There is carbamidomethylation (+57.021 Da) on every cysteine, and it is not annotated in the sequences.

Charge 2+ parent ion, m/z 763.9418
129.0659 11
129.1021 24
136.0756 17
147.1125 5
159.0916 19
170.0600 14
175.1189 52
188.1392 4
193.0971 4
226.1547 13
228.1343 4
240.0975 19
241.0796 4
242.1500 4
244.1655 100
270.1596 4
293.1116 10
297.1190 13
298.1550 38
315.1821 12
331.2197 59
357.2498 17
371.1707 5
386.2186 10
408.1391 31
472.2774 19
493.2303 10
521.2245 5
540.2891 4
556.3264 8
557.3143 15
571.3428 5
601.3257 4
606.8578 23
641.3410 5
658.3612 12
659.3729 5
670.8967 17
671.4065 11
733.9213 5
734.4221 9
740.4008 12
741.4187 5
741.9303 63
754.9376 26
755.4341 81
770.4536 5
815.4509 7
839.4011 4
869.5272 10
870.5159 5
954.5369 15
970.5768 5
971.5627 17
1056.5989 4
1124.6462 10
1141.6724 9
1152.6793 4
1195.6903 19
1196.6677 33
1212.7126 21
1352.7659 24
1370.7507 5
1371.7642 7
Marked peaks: 129.0659 -> internal AG, 159.0916 -> Imm-W, 175.1189 -> y1, 242.1500 -> internal AGL, 298.1550 -> b2-NH3, 315.1821 -> b2, 331.2197 -> y2, 386.2186 -> b3, 540.2891 -> y4-NH3, 556.3264 -> b5, 557.3143 -> y4, 571.3428 -> y10++, 606.8578 -> y11++, 641.3410 -> y5-NH3, 658.3612 -> y5, 670.8967 -> y12++, 740.4008 -> y6-NH3, 754.9376 -> p-H2O++, 755.4341 -> p-NH3++, 770.4536 -> b7, 869.5272 -> b8, 870.5159 -> y7, 954.5369 -> y8-NH3, 970.5768 -> b9, 971.5627 -> y8, 1124.6462 -> y10-NH3, 1141.6724 -> y10, 1195.6903 -> y11-NH3, 1196.6677 -> b11, 1212.7126 -> y11, 1352.7659 -> b12
What it could be:
#1 WKAGLTIVTPERR (99%)
Mods: none
Calculated mass: 1525.8729 Da
Mass error: -2.5 ppm
Protein: Arf-GAP with dual PH domain-containing protein 2 (ADAP2, Q9NPF8)
Protein positions: 326-338
Species: Homo sapiens

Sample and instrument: The biological material was derived from Homo sapiens. The peptides result from digestion with trypsin. Fragmentation used: HCD.